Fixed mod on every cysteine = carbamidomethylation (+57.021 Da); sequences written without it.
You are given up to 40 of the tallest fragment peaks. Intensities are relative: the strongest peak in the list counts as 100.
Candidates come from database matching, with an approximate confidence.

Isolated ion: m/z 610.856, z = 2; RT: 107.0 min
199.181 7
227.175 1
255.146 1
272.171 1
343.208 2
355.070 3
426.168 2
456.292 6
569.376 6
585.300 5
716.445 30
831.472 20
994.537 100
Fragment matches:
y2 +PR 272.171
y3 +A 343.208
y4 +L 456.292
y5 +I 569.376
y6 +F 716.445
y7 +D 831.472
y8 +Y 994.537
b2 +LI 227.175
y2-NH3 255.146
a2 199.181
int(YDF) 426.168
Putative peptide: LIYDFILAPR
Confidence: near certain, 99%
Mods: none; Monoisotopic mass: 1219.6965 Da; Intensity explained: 96%; Backbone bonds with an ion: 7 of 9; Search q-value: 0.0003; Protein: Aquaporin-1 (AQP1, P29972); Species: Homo sapiens; Precursor neutral mass: 1219.697 Da; Specificity: one end was not made by the enzyme; Order not fixed by the main ion series: P9-R10

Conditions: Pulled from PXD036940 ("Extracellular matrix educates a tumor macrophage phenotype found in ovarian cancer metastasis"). Sample origin: Homo sapiens. Conditions of this sample: clinical group: ovarian cancer metastasis; extract: ECM enrichment, urea solubilization, trypsin digest. Digest: trypsin. Instrument used: Q Exactive.